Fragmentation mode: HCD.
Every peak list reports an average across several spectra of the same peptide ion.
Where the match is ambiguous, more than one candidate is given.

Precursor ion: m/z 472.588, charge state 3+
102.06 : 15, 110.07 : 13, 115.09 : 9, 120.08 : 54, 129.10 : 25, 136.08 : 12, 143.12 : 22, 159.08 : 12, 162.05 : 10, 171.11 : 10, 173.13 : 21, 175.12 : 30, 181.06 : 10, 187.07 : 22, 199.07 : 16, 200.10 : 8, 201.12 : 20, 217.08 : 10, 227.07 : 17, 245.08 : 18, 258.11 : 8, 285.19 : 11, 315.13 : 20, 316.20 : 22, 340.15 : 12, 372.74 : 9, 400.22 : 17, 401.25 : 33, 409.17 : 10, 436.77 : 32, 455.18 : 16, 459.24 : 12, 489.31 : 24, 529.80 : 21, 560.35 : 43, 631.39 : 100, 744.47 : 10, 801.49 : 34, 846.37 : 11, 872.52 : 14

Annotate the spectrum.
175.12: y1 | 489.31: y4 | 560.35: y5 | 631.39: y6 | 316.20: y6++ | 744.47: y7 | 372.74: y7++ | 801.49: y8 | 401.25: y8++ | 436.77: y9++ | 529.80: y11++ | 245.08: b2 | 227.07: b2-H2O | 340.15: b3-H2O | 455.18: b4-H2O | 102.06: a1 | 217.08: a2 | 143.12: int(GI-CO) | 159.08: int(AS) | 171.11: int(GI) | 187.07: int(DA) | 200.10: int(AAG) | 258.11: int(DAA) | 315.13: int(DAAG)

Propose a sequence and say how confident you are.
EDLDAAGIAASVKR
Confidence in the match: 99%

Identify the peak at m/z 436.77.
m/z 436.77 = y9++; the last 9 residues (AGIAASVKR), charge 2+.